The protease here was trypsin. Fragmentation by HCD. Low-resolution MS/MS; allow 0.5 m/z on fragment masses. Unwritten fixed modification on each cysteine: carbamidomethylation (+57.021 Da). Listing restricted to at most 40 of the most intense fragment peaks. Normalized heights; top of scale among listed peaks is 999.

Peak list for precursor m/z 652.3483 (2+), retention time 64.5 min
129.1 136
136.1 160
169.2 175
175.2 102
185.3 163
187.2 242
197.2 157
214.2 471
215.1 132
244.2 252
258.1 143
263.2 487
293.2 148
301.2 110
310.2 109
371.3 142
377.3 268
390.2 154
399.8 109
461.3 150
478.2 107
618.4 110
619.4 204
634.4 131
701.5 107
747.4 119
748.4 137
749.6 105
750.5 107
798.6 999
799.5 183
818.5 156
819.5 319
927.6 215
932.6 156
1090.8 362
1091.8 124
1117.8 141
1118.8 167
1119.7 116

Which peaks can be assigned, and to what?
[(244.2, "y2"), (301.2, "y3"), (701.5, "y7"), (798.6, "y8"), (399.8, "y8²⁺"), (927.6, "y9"), (1090.8, "y10"), (214.2, "b2"), (377.3, "b3"), (129.1, "y1-H2O"), (371.3, "y4-NH3"), (197.2, "b2-NH3"), (136.1, "Imm-Y"), (799.5, "y8+i"), (1091.8, "y10+i")]

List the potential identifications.
VNYEPSLLSGPK - 99%

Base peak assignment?
m/z 798.6: y8, the last 8 residues (PSLLSGPK), charge 1+.

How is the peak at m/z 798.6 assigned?
For m/z 798.6, the assignment is y8: the last 8 residues (PSLLSGPK), charge 1+.

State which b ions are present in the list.
b2 and b3.